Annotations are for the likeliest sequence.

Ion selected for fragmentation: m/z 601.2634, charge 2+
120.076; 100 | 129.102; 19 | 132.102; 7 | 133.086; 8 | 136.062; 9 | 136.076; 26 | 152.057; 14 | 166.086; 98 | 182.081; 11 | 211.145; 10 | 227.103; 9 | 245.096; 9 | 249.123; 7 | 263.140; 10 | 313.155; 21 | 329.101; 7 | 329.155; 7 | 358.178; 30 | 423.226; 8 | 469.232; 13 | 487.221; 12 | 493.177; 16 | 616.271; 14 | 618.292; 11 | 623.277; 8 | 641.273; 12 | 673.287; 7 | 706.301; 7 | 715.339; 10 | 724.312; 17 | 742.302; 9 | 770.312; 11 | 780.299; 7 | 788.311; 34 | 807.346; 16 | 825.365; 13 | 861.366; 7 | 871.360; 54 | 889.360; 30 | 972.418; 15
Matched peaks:
- y(1) +F, 166.09
- y(2) +F, 313.16
- b(2) +M[Oxidation]P, 245.10
- b(3) +L, 358.18
- b(4) +E, 487.22
- b(5) +E, 616.27
- b(6) +G, 673.29
- b(7) +D, 788.31
- b(8) +T, 889.36
- b(4)-CH4SO, 423.23
- b(7)-CH4SO, 724.31
- b(7)-H2O, 770.31
- b(8)-CH4SO, 825.37
- b(8)-H2O, 871.36
- a(8), 861.37
- internal PL, 211.15
- internal TF, 249.12
- internal PLEE, 469.23
Leading candidate: M[Oxidation]PLEEGDTFF
Certainty: near certain, 99%
Mods: oxidation on M1; Monoisotopic mass: 1200.5009 Da; Precursor error: +9.4 ppm; Share of listed intensity explained: 54%; Cleavages seen: 8 of 9; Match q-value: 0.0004; Protein match: Splicing factor 3B subunit 3 (SF3B3, Q15393); Location: 377-386; Species: Homo sapiens; Neutral mass: 1200.512 Da; Order not shown by the fragments: M1-P2

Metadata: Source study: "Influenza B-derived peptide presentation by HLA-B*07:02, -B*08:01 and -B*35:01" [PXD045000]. The sample comes from Homo sapiens. Digestion protocol: none (no protease). The measurements were made on Q Exactive.